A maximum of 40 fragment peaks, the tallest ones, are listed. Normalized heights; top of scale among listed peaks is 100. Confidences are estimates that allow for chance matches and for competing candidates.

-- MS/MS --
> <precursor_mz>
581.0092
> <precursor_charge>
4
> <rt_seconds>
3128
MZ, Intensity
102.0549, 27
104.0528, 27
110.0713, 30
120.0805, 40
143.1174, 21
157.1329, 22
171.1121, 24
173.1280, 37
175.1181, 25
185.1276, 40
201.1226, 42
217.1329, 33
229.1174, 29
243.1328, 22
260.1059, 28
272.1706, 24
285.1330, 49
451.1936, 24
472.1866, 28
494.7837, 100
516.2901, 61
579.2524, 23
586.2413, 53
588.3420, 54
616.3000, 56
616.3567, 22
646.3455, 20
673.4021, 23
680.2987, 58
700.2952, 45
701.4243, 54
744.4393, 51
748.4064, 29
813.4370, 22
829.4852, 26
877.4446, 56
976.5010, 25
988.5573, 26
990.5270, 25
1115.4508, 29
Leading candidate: FHFGDHSDIDLDEITQEM[+15.9949]R, high
Modifications: oxidation on M18; Formula: C99H145N27O36S; Monoisotopic mass: 2320.0066 Da; Mass error: +0.5 ppm; Matched intensity: 34%; Backbone bonds with an ion: 8 of 18; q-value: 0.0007; Neutral mass: 2320.008 Da; Stretches of unproven order: F1-H2, F3-D8, I9-D10, L11-D12, E13-I14, E17-M18
Annotation:
175.1181	y1
451.1936	y3
579.2524	y4
680.2987	y5
285.1330	b2
472.1866	b8++
586.2413	b10++
700.2952	b12++
616.3000	y5-CH4SO
102.0549	Imm-E
104.0528	Imm-M
110.0713	Imm-H
120.0805	Imm-F

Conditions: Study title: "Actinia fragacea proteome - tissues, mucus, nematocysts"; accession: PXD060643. Sample organism: Actinia fragacea. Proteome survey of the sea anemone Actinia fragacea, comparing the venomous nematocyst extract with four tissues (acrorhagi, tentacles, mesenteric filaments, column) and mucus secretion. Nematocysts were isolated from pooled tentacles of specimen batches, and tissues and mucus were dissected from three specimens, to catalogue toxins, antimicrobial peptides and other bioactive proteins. Experimental condition: extract: SDT buffer protein extract, trypsin digest. Digestion: trypsin. Tandem mass spectra were obtained on Q Exactive HF.